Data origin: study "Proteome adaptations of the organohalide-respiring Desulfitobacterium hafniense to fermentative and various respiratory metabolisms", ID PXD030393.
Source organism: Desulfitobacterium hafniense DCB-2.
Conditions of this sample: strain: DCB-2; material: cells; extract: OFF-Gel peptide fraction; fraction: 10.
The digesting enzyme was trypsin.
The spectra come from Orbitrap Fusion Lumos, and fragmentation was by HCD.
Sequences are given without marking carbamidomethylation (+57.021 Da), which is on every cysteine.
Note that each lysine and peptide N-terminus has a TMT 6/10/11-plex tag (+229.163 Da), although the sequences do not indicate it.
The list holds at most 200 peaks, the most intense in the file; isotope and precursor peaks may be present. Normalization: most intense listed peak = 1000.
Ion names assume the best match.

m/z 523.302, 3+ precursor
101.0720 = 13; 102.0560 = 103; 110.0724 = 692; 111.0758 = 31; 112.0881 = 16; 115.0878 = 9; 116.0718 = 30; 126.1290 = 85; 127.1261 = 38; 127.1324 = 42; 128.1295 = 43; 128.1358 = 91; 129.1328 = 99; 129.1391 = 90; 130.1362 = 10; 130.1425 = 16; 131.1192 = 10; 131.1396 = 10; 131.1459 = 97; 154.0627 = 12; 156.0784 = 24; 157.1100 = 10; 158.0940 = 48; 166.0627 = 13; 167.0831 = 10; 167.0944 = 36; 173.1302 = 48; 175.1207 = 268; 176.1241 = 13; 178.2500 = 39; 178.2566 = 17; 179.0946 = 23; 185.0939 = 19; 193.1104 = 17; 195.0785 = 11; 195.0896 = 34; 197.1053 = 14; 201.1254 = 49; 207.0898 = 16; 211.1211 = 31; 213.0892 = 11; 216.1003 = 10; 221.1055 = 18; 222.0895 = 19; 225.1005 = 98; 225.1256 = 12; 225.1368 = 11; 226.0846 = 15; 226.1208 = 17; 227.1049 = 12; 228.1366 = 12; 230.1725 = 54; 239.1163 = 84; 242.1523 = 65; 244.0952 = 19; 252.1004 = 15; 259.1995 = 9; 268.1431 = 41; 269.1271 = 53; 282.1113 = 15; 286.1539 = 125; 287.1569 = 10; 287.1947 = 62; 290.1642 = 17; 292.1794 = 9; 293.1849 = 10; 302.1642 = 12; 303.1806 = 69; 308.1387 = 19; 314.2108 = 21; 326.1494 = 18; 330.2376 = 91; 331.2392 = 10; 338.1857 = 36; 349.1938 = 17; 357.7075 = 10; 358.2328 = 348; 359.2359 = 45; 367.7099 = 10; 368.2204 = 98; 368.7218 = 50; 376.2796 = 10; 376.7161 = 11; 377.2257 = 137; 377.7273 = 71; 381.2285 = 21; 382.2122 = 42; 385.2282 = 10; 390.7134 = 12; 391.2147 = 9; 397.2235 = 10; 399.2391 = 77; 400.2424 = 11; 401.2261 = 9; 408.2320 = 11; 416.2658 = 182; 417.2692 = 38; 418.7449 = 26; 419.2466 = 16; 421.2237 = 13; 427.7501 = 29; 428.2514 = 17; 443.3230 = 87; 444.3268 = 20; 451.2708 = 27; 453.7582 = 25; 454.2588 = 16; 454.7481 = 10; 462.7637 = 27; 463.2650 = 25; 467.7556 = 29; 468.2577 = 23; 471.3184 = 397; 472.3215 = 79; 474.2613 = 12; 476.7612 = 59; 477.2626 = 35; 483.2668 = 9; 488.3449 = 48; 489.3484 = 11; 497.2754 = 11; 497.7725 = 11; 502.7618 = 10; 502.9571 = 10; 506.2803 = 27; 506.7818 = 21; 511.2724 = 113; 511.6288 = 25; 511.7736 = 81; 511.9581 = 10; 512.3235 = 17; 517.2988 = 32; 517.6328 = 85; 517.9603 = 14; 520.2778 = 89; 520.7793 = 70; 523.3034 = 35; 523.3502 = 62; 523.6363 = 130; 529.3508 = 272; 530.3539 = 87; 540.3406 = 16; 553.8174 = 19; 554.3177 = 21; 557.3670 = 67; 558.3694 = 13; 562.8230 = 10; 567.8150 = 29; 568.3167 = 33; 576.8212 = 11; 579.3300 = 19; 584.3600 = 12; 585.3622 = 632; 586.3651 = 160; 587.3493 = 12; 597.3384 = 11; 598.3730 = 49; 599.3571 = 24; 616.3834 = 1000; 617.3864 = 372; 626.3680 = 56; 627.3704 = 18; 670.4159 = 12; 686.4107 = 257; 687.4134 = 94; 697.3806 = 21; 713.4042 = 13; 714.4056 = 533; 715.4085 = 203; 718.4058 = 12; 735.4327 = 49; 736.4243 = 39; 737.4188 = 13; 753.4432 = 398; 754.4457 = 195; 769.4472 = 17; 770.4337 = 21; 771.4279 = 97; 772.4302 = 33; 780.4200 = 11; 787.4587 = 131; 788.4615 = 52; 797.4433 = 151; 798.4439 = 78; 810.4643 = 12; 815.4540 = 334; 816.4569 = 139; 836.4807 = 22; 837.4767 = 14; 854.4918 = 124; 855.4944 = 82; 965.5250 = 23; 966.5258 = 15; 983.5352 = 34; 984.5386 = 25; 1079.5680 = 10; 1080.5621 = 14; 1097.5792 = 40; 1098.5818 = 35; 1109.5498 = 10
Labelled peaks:
175.1207  y1
303.1806  y2
416.2658  y3
529.3508  y4
616.3834  y5
753.4432  y6
377.2257  y6(2+)
854.4918  y7
427.7501  y7(2+)
983.5352  y8
1097.5792  y9
287.1947  b1
358.2328  b2
471.3184  b3
585.3622  b4
714.4056  b5
815.4540  b6
476.7612  b7(2+)
520.2778  b8(2+)
576.8212  b9(2+)
157.1100  y1-H2O
158.0940  y1-NH3
286.1539  y2-NH3
399.2391  y3-NH3
512.3235  y4-NH3
598.3730  y5-H2O
599.3571  y5-NH3
735.4327  y6-H2O
736.4243  y6-NH3
368.2204  y6-H2O(2+)
836.4807  y7-H2O
418.7449  y7-H2O(2+)
965.5250  y8-H2O
483.2668  y8-H2O(2+)
1079.5680  y9-H2O
1080.5621  y9-NH3
797.4433  b6-H2O
467.7556  b7-H2O(2+)
511.2724  b8-H2O(2+)
567.8150  b9-H2O(2+)
259.1995  a1
330.2376  a2
443.3230  a3
557.3670  a4
686.4107  a5
787.4587  a6
517.2988  p-H2O(3+)
523.3034  p(3+)
173.1302  int(SI-CO)
197.1053  int(HS-CO)
201.1254  int(SI)
207.0898  int(HS-H2O)
211.1211  int(TH-CO)
216.1003  int(NE-CO)
221.1055  int(TH-H2O)
225.1005  int(HS)
226.0846  int(NE-H2O)
228.1366  int(LN)
239.1163  int(TH)
242.1523  int(LQ)
244.0952  int(NE)
308.1387  int(THS-H2O)
314.2108  int(SIL)
326.1494  int(THS)
338.1857  int(HSI)
451.2708  int(HSIL)
101.0720  Q immonium
102.0560  E immonium
110.0724  H immonium
112.0881  R-NH3 immonium
230.1725  whole tag
126.1290  reporter ion
127.1261  reporter ion
127.1324  reporter ion
128.1295  reporter ion
128.1358  reporter ion
129.1328  reporter ion
129.1391  reporter ion
130.1362  reporter ion
130.1425  reporter ion
131.1396  reporter ion
131.1459  reporter ion
111.0758  H immonium isotope
176.1241  y1 isotope
287.1569  y2-NH3 isotope
331.2392  a2 isotope
359.2359  b2 isotope
368.7218  y6-H2O(2+) isotope
377.7273  y6(2+) isotope
400.2424  y3-NH3 isotope
417.2692  y3 isotope
419.2466  y7-H2O(2+) isotope
428.2514  y7(2+) isotope
444.3268  a3 isotope
468.2577  b7-H2O(2+) isotope
472.3215  b3 isotope
477.2626  b7(2+) isotope
511.7736  b8-H2O(2+) isotope
520.7793  b8(2+) isotope
530.3539  y4 isotope
558.3694  a4 isotope
568.3167  b9-H2O(2+) isotope
586.3651  b4 isotope
617.3864  y5 isotope
687.4134  a5 isotope
715.4085  b5 isotope
754.4457  y6 isotope
788.4615  a6 isotope
798.4439  b6-H2O isotope
816.4569  b6 isotope
837.4767  y7-H2O isotope
855.4944  y7 isotope
966.5258  y8-H2O isotope
984.5386  y8 isotope
1098.5818  y9 isotope
Top hit: GALNETHSILQR (prob. 0.99)
Monoisotopic mass: 1566.8681 Da | Bonds covered: 11 of 11 | Protein: Flagellin (Dhaf_4189, B8FTV4) | Taxon: Desulfitobacterium hafniense | Measured neutral mass: 1566.884 Da | Cleavage: one end was not made by the enzyme